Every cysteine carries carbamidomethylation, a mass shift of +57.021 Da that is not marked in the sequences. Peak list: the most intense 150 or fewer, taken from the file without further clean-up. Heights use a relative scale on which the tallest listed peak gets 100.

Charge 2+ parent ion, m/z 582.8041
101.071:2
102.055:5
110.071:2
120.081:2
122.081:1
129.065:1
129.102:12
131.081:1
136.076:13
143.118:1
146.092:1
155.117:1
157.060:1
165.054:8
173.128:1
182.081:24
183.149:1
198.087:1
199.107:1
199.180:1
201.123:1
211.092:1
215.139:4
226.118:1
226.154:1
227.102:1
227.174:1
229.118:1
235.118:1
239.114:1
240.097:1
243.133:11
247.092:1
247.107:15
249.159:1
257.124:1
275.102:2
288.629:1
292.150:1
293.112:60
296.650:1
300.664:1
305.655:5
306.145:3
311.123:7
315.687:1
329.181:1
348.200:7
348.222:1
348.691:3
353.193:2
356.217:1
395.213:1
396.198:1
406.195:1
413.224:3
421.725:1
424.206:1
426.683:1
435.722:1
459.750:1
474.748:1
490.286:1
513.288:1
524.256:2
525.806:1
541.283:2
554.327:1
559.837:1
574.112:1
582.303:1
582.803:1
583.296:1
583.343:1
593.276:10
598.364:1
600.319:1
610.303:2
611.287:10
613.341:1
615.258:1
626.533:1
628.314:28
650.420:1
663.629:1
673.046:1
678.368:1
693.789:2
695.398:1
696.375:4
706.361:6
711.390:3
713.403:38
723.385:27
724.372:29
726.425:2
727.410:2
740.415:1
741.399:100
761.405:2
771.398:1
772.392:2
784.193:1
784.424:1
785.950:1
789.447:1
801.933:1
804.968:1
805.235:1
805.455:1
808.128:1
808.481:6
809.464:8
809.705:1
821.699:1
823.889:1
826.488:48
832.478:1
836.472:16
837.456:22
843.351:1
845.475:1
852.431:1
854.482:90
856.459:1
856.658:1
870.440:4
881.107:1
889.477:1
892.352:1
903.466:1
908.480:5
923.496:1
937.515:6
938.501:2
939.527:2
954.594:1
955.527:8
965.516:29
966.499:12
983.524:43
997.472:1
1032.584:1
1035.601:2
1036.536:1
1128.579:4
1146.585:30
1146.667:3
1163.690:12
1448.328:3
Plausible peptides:
1. QQRQSLIEY, secure, 99%
Elemental formula: C50H81N15O17
Monoisotopic mass: 1163.5935 Da
Explained intensity: 74%
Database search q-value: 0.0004
Precursor neutral mass: 1163.594 Da
Residues the ladder does not order: none
Peaks accounted for: y1 at 182.081 | y2 at 311.123 | y3 at 424.206 | y7 at 908.480 | y8 at 1036.536 | b2 at 257.124 | b3 at 413.224 | b4 at 541.283 | b5 at 628.314 | b6 at 741.399 | b7 at 854.482 | b8 at 983.524 | y2-H2O at 293.112 | y3-H2O at 406.195 | b2-H2O at 239.114 | b2-NH3 at 240.097 | b3-H2O at 395.213 | b3-NH3 at 396.198 | b4-NH3 at 524.256 | b5-H2O at 610.303 | b5-NH3 at 611.287 | b5-H2O 2+ at 305.655 | b5-NH3 2+ at 306.145 | b6-H2O at 723.385 | b6-NH3 at 724.372 | b7-H2O at 836.472 | b7-NH3 at 837.456 | b8-H2O at 965.516 | b8-NH3 at 966.499 | a1 at 101.071 | a4 at 513.288 | a5 at 600.319 | a6 at 713.403 | a7 at 826.488 | a8 at 955.527 | prec 2+ at 582.803 | internal-SL-CO at 173.128 | internal-LI-CO at 199.180 | internal-SL at 201.123 | internal-IE-CO at 215.139 | internal-LI at 227.174 | internal-IE at 243.133 | internal-QSL at 329.181 | internal-LIE at 356.217 | imm E at 102.055 | imm Y at 136.076

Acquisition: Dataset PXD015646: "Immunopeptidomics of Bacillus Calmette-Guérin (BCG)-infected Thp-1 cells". Recorded for this sample: organism: Homo sapiens infected with Mycobacterium bovis BCG; strain: THP-1; material: macrophage-like cells (PMA-differentiated); treatment: infection with BCG-GFP; extract: HLA class I-bound peptides (W6/32 immunoprecipitation); fraction: pooled odd HPLC fractions. The peptides were analyzed without enzymatic digestion. The spectra were recorded on Orbitrap Fusion Lumos.